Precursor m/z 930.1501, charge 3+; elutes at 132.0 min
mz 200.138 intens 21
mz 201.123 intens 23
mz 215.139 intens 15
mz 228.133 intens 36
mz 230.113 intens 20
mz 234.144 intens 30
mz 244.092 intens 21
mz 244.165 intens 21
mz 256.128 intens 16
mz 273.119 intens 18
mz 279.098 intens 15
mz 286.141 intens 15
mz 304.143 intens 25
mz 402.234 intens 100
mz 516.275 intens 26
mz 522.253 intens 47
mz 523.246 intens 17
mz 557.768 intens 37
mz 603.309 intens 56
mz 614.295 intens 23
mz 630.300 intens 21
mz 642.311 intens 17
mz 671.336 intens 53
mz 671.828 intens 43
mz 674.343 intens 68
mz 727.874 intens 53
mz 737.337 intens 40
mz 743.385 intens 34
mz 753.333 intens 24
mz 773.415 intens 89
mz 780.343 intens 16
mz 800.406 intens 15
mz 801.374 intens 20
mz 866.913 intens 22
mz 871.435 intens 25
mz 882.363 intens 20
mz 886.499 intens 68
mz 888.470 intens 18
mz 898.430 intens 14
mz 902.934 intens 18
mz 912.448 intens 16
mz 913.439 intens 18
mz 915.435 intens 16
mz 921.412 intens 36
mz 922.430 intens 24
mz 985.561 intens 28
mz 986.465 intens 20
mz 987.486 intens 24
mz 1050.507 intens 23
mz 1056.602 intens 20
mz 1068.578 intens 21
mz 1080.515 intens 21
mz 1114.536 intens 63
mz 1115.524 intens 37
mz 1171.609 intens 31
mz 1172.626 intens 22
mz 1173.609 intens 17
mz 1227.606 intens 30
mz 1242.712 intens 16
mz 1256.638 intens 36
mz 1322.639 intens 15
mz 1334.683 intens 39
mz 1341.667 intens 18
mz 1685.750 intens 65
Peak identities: 234.14 [y2], 402.23 [y4], 516.28 [y5], 603.31 [y6], 674.34 [y7], 773.42 [y8], 886.50 [y9], 985.56 [y10], 1056.60 [y11], 1171.61 [y12], 1334.68 [y13], 304.14 [b2], 630.30 [b6], 743.39 [b7], 800.41 [b8], 871.44 [b9], 986.47 [b10], 522.25 [b11++], 1114.54 [b12], 557.77 [b12++], 1227.61 [b13], 1341.67 [b14], 671.34 [b14++], 727.87 [b15++], 866.91 [b17++], 200.14 [LN-CO internal], 228.13 [LN internal], 230.11 [GTA internal], 244.09 [GAD internal], 256.13 [PGT internal], 273.12 [ASN internal], 279.10 [YD internal], 286.14 [DAV internal]
Possible identities:
- M(ox)RPGTALGADGALNLYDAVLVASNPASK	probable
- MRP(ox)GTALGADGALNLYDAVLVASNPASK	outside chance
PTMs: oxidation on M1
Formula: C120H198N34O40S
Cleavages seen: 21 of 27
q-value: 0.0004
Protein: Periplasmic L-asparaginase II (ansB, Q1LN10)
Taxon: Cupriavidus metallidurans
Precursor neutral mass: 2787.428 Da
Specificity: one end was not made by the enzyme
Order not fixed by the main ion series: M1-R2, P3-A6, P25-A26, S27-K28

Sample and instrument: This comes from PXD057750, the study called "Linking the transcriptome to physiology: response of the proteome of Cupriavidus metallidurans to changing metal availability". The analysed material came from Cupriavidus metallidurans CH34. Experimental condition: medium: Tris-buffered mineral salt medium with sodium gluconate. Digestion was done with trypsin. Fragmentation was carried out by HCD, with Orbitrap Exploris 480 as the instrument.